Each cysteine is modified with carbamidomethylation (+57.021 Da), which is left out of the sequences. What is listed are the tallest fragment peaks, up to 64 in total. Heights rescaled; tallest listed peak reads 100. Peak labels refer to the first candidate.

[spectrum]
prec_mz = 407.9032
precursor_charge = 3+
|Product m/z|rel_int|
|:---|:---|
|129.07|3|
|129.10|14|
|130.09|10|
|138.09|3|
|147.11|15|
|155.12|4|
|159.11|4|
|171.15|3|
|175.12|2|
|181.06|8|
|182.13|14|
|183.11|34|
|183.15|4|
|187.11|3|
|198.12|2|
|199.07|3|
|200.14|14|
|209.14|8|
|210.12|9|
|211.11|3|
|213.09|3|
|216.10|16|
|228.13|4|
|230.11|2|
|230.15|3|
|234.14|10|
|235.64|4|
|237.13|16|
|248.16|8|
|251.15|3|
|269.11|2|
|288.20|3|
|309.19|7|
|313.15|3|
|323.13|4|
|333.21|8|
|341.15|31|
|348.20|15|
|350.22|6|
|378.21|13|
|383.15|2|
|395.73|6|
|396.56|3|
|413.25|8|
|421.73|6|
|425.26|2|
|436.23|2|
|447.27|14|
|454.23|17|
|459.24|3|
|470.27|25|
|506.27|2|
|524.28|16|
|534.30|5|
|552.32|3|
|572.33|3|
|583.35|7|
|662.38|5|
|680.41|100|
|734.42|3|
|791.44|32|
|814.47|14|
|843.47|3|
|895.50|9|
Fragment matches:
ion	m/z
y1 +K	147.11
y2 +S	234.14
y3 +V	333.21
y4 +H	470.27
y4++	235.64
y5 +L	583.35
y6 +P	680.41
y8 +SQ	895.50
b2 +QV	228.13
y1-H2O	129.10
y1-NH3	130.09
y7-NH3	791.44
y7-H2O++	395.73
b2-H2O	210.12
b2-NH3	211.11
b3-H2O	309.19
b5-H2O	524.28
b7-H2O	734.42
a2	200.14
internal VS-CO	159.11
internal VS	187.11
internal HV-CO	209.14
internal SQ	216.10
internal HV	237.13
internal LH	251.15
internal SQP	313.15
internal PLH	348.20
internal LHV	350.22
internal PLHV	447.27
internal PLHVS	534.30
Candidate: QVVSQPLHVSK
Estimated probability: 99%
Not ruled out: none close
Theoretical neutral mass: 1220.6877 Da; Matched intensity: 64%; Cleavages seen: 8 of 10; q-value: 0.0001; From protein: Polymerase delta-interacting protein 3-like (LOC113506096, A0A7E5WV90); Neutral mass: 1220.688 Da; Stretches of unproven order: Q1-V2, S4-Q5

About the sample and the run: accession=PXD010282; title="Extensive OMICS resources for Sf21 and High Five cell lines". Organisms in this study: Spodoptera frugiperda and Trichoplusia ni. Sample conditions: strain: High Five; material: cells; extract: tryptic peptides, high pH reversed-phase prefractionated; method: MaxQuant Andromeda peak list, HCD FTMS. Digest: trypsin. These are deconvoluted peaks, so an ion of higher charge, the precursor included, can appear at its 1+ m/z.